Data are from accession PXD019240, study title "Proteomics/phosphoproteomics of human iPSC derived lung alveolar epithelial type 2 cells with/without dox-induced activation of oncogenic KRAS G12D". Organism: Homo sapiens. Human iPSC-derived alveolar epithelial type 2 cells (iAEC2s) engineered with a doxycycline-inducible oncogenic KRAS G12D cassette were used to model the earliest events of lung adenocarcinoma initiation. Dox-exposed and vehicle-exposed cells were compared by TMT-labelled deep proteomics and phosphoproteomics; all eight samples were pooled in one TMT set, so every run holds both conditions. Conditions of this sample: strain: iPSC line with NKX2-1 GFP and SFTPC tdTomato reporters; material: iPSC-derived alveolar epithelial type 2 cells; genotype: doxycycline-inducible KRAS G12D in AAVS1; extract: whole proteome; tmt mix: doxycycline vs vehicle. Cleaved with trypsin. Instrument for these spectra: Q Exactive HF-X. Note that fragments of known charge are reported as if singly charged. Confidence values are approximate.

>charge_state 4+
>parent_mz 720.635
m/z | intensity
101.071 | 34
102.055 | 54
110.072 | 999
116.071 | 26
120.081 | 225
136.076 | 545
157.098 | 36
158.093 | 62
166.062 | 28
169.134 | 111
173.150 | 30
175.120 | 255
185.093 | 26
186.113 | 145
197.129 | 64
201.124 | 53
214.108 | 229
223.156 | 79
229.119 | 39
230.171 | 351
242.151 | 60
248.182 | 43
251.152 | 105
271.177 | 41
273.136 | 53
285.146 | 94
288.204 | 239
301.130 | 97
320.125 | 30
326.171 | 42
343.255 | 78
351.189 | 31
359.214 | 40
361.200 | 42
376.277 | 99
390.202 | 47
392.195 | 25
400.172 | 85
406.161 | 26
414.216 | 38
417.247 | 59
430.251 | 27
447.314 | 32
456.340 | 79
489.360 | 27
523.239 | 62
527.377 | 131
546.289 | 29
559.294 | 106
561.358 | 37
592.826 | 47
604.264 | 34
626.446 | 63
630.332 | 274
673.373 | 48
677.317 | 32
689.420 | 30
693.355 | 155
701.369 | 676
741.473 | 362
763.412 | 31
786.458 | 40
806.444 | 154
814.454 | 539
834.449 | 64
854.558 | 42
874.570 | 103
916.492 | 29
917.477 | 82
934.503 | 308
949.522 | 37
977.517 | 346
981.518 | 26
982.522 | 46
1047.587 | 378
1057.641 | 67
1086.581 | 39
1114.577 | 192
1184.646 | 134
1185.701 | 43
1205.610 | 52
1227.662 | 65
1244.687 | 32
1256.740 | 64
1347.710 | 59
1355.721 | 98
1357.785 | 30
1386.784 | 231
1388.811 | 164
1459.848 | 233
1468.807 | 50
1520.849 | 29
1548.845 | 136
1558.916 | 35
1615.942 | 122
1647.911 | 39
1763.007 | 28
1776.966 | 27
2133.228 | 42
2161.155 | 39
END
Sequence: (tmt)-LIAVDISPVESTGVSHFATYVAAM(ox)R, 90%
Modified residues: a TMT 6/10/11-plex tag on the N-terminus and oxidation on M24 | Theoretical neutral mass: 2878.5102 Da | Intensity explained: 31% | Bonds covered: 7 of 24 | Protein's organism: Homo sapiens | Order not fixed by the main ion series: S7-M24
Ion assignments: 110.07 imm. H, 136.08 imm. Y, 741.47 b5, 230.17 intact tag, 175.12 y1, 120.08 imm. F, 527.38 b3, 456.34 b2, 343.26 b1, 834.45 y8-CH4SO, 626.45 b4, 158.09 y1-NH3, 242.15 int(VAA), 102.06 imm. E, 1205.61 y11-CH4SO, 326.17 int(PVE), 854.56 b6, 763.41 y7-CH4SO, 981.52 y9-CH4SO